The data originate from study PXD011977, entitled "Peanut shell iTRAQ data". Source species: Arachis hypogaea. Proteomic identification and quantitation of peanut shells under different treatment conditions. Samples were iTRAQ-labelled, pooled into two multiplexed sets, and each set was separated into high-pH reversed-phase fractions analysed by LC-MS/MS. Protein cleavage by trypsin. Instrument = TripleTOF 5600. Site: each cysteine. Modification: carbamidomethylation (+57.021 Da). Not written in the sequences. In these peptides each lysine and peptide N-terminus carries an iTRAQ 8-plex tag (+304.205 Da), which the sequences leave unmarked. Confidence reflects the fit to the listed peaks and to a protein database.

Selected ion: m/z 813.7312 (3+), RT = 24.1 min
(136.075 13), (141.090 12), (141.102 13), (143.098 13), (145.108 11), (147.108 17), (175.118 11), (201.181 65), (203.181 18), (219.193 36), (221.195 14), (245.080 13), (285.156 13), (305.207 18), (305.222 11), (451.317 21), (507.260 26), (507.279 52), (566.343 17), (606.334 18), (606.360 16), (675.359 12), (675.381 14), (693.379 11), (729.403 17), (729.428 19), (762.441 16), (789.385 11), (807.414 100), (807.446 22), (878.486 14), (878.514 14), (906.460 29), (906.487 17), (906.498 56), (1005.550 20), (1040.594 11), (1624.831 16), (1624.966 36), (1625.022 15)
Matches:
* SDVSNVVNADEFEYKD (confidence 0.99)
Mods: only the fixed ones
Molecular formula: C92[13C]14H163N25[15N]2O38
Calculated mass: 2438.2063 Da
Error: -14.1 ppm
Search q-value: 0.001
Protein: phosphoglucomutase (alpha-D-glucose-1,6-bisphosphate-dependent) (Ahy_A05g022320, A0A444Z2W0)
Location: 483-498
Protein's organism: Arachis hypogaea
Observed mass: 2438.172 Da
Peptide ends: one end was not made by the enzyme
Labelled peaks: 566.343 y2 +KD, 729.403 y3 +Y, 507.279 b2 +SD, 606.334 b3 +V, 693.379 b4 +S, 807.414 b5 +N, 906.487 b6 +V, 1005.550 b7 +V, 675.359 b4-H2O, 878.486 a6, 285.156 internal-VNA, 136.075 imm Y